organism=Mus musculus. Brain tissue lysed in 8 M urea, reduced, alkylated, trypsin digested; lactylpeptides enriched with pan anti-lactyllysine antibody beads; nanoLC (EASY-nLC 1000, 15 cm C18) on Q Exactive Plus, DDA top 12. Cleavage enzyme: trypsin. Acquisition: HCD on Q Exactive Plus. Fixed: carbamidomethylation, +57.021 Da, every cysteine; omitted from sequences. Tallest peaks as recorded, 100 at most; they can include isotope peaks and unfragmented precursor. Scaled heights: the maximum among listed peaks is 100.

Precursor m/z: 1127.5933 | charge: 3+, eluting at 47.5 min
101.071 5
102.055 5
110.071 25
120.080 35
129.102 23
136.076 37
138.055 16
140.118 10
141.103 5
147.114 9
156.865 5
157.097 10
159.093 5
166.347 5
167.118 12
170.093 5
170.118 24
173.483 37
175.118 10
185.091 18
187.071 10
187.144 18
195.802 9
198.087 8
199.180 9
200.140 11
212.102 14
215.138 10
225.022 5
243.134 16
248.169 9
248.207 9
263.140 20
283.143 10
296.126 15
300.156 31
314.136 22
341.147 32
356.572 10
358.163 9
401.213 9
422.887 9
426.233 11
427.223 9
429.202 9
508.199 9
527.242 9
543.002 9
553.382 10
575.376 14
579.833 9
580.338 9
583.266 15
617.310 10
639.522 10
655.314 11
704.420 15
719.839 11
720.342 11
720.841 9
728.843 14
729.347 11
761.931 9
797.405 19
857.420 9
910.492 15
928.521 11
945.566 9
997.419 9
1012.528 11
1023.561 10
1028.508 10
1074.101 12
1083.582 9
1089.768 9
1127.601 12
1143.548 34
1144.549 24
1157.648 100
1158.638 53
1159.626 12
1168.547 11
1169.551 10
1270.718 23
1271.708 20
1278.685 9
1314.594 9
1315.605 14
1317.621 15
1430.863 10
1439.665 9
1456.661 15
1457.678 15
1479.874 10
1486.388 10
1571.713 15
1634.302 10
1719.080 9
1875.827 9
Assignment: ADLEPESFRPNLSDPSELLLPDQIEK(hib)LTK
Confidence in the match: 0.40
Precursor neutral mass: 3379.758 Da
Ion assignments: y9 (1157.648), imm F (120.080), internal PDQ (341.147), b3 (300.156), y10 (1270.718), y1-H2O (129.102), internal PES (314.136), internal PDQIEK(hib) (797.405), b14 (1571.713), internal PES-H2O (296.126), y5 (704.420), b13^2+ (728.843), y4 (575.376), y20-H2O^2+ (1159.626), b13^2+ iso1 (729.347), b13-H2O^2+ (719.839), b13-H2O^2+ iso1 (720.342), y7-NH3 (928.521), y12-NH3 (1479.874), b2 (187.071), b4 (429.202), y1 (147.114), y7 (945.566), internal DLE (358.163), b13-NH3 (1439.665), b13-H2O^2+ iso2 (720.841), imm Q (101.071), imm E (102.055)